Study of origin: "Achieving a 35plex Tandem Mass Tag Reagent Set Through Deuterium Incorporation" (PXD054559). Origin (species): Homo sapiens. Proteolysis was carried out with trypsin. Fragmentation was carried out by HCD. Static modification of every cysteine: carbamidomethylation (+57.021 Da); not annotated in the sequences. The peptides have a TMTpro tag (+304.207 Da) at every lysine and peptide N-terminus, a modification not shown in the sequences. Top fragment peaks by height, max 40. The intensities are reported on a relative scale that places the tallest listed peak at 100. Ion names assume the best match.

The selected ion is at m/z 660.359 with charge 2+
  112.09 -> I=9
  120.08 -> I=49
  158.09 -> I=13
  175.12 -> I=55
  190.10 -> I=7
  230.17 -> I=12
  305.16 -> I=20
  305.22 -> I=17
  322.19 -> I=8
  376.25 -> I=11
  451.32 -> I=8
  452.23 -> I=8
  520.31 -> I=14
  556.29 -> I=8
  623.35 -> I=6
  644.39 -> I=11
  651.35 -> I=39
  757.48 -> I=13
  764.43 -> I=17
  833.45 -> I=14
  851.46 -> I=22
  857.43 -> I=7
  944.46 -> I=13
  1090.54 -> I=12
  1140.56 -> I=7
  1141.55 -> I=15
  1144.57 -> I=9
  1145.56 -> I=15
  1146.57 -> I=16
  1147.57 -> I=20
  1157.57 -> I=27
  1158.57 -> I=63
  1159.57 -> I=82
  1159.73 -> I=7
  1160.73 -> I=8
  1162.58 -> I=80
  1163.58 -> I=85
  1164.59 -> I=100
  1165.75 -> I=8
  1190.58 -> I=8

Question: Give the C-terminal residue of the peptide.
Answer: That is arginine (R).

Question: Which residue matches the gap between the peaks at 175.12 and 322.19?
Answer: gap=147.07; residue=phenylalanine (F); residue mass=147.07

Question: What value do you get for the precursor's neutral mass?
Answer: Take the m/z, subtract 1.00728, multiply what remains by 2, and you get 1318.703 Da.

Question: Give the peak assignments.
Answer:
immonium R-17: 112.09
immonium F: 120.08
y1-17: 158.09
y1: 175.12
y2-17: 305.16
whole tag: 305.22
y2: 322.19
b1: 376.25
y3-17: 452.23
b3: 520.31
y4: 556.29
a4: 623.35
b4: 651.35
b5: 764.43
b6-18: 833.45
b6: 851.46
y7: 857.43
y8: 944.46

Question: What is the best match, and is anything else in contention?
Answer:
1. ASGMLSFFR (very high, 99%)

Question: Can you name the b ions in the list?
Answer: b1, b3, b4, b5 and b6.

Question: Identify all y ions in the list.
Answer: y1, y2, y4, y7 and y8.

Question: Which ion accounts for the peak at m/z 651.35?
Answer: That peak, m/z 651.35, is b4: the first 4 residues (ASGM), charge 1+.

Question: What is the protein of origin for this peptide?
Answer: 1-phosphatidylinositol 3-phosphate 5-kinase (PIKFYVE, Q9Y2I7), residues 1740 to 1748.